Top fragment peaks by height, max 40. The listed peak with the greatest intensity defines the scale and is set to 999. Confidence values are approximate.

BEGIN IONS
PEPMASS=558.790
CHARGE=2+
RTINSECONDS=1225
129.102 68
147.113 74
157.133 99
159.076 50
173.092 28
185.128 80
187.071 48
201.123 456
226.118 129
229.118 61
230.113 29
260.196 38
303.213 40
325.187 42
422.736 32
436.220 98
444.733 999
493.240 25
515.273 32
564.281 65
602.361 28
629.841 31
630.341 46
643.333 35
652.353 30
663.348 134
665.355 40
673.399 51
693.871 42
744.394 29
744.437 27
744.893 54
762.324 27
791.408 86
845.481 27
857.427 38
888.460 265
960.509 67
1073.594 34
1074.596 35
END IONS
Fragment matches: y1 +K (147.113), y2 +L (260.196), y5 +C[Carbamidomethyl]GS (564.281), y6 +V (663.348), y7 +Q (791.408), y8 +P (888.460), y8++ (444.733), b2 +DI (229.118), y1-H2O (129.102), b4-H2O (436.220), a2 (201.123), int(PQ) (226.118), int(PQV) (325.187)
Peptide candidates: {"DIPQVC[Carbamidomethyl]GSLK": 0.99}
Explained intensity: 69%
Cleavages seen: 6 of 9
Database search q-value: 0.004
Probable second peptide in the scan: LATGANALDTAKAVEAR (3+, m/z 557.97): b2 (185.128), y6 (673.399), y7 (744.437), y8 (845.481), y9 (960.509), y10 (1073.594)

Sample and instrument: Metaproteomic analysis of biological traces recovered from historical garments to identify proteins from humans, microbes and other organisms. Thirteen textile samples were analysed. The sample: material: biological traces on historical clothing; extract: SDS-PAGE single band, trypsin digest. Protease for the digest: trypsin. Instrument | Orbitrap Astral.